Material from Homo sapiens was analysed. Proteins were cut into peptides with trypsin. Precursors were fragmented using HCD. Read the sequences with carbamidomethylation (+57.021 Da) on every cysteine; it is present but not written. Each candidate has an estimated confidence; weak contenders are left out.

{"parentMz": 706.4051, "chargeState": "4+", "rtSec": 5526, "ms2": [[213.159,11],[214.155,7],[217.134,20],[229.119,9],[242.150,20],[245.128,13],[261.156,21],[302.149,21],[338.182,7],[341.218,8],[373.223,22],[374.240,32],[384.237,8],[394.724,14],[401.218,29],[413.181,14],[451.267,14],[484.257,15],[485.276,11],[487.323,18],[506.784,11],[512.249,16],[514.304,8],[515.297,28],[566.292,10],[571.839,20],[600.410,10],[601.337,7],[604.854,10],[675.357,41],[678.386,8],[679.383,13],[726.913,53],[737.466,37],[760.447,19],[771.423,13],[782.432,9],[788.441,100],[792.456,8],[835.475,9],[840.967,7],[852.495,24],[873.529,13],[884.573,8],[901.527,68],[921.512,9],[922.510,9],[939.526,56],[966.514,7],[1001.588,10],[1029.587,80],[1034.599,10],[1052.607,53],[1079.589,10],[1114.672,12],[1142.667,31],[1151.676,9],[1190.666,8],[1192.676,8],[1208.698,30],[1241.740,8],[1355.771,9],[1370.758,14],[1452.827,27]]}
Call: NLRYQLLQLVEPFGVISN(deam)HLILNK [99%]
Mods: deamidation on N18; Chemical formula: C131H212N34O35; Calculated monoisotopic mass: 2821.5854 Da; Error: +2.1 ppm; Explained intensity: 87%; Cleavages seen: 19 of 23; Measured neutral mass: 2821.591 Da; Order not shown by the fragments: N1-R3, Y4-Q5, N23-K24
Peaks accounted for: int LV = 213.16 | int QL-CO = 214.16 | int PF-CO = 217.13 | int VE = 229.12 | int QL = 242.15 | int PF = 245.13 | y2 = 261.16 | int PFG = 302.15 | b5++ = 338.18 | int QLV = 341.22 | y3 = 374.24 | b3 = 384.24 | b6++ = 394.72 | int PFGV = 401.22 | b7++ = 451.27 | y4 = 487.32 | b8-NH3++ = 506.78 | int PFGVI = 514.30 | b8++ = 515.30 | b9++ = 571.84 | y5 = 600.41 | int PFGVIS = 601.34 | y11++ = 604.85 | b5 = 675.36 | y12++ = 678.39 | y13++ = 726.91 | y6 = 737.47 | a6 = 760.45 | b6-NH3 = 771.42 | y14-H2O++ = 782.43 | b6 = 788.44 | y7-NH3 = 835.48 | y15++ = 840.97 | y7 = 852.50 | a7 = 873.53 | b7 = 901.53 | y8-H2O = 921.51 | y8-H2O isotope = 922.51 | y8 = 939.53 | a8 = 1001.59 | b8 = 1029.59 | y9-H2O = 1034.60 | y9 = 1052.61 | a9 = 1114.67 | b9 = 1142.67 | y10 = 1151.68 | y11 = 1208.70 | b10 = 1241.74 | y12 = 1355.77 | y13 = 1452.83